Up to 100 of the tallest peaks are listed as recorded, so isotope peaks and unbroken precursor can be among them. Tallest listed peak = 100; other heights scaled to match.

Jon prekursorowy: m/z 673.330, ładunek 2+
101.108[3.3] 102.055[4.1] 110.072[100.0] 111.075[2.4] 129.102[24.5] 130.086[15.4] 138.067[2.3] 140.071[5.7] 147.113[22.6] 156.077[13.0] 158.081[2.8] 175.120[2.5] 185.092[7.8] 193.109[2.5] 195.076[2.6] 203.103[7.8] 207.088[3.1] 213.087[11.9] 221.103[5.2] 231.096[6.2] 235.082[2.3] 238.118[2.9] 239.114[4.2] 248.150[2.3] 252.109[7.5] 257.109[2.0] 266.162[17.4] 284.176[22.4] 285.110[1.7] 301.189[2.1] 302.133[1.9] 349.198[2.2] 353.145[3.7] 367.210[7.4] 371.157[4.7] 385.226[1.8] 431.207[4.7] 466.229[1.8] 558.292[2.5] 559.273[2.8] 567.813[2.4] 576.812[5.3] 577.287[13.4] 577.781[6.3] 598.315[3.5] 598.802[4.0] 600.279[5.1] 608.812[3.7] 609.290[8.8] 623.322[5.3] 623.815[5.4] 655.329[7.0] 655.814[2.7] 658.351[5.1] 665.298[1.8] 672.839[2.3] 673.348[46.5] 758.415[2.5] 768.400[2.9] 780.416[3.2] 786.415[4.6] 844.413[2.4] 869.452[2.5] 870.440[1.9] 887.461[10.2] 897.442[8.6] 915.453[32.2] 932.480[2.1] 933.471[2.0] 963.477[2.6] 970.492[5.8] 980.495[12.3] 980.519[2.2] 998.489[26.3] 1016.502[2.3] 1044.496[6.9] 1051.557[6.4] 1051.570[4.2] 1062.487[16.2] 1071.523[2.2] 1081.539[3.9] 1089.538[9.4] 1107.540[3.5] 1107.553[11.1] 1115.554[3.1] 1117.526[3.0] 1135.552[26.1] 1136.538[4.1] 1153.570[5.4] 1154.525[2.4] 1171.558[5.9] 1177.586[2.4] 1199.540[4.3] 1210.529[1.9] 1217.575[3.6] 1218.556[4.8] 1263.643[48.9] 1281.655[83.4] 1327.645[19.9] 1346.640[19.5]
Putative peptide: ETASLRQEM(+15.99)HK, probability 99%
Mods: oxidation on M9 | Formula: C54H92N18O20S | Calculated monoisotopic mass: 1344.6456 Da | Share of listed intensity explained: 49% | Backbone bonds with an ion: 9 of 10 | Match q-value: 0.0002 | Protein match: Apolipoprotein A-I (APOA1, P15497) | Residues: 101-111 | Neutral mass: 1344.645 Da | Residues whose order the peaks leave open: S4-L5
Peak annotations: 147.113 y1+, 284.176 y2+, 431.207 y3+, 844.413 y6+, 1115.554 y9+, 558.292 y9++, 608.812 y10++, 231.096 b2+, 302.133 b3+, 658.351 b6+, 786.415 b7+, 915.453 b8+, 1062.487 b9+, 1199.540 b10+, 600.279 b10++, 129.102 y1-H2O+, 130.086 y1-NH3+, 266.162 y2-H2O+, 367.210 y3-CH4SO+, 780.416 y6-CH4SO+, 1051.570 y9-CH4SO+, 576.812 y10-CH4SO++, 213.087 b2-H2O+, 371.157 b4-H2O+, 768.400 b7-H2O+, 897.442 b8-H2O+, 998.489 b9-CH4SO+, 1044.496 b9-H2O+, 1135.552 b10-CH4SO+, 102.055 a1+, 203.103 a2+, 758.415 a7+, 887.461 a8+, 1171.558 a10+, 101.108 K immonium, 110.072 H immonium, 111.075 H immonium iso1

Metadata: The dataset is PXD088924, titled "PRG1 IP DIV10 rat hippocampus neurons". Sample source (organism): Rattus norvegicus. Recorded for this sample: material: primary hippocampal neurons, immunoprecipitate; time: 10 days in vitro. Proteins were digested with trypsin. The instrument used was Q Exactive HF-X. Where isotope peaks gave a fragment's charge, it was converted to its singly charged m/z.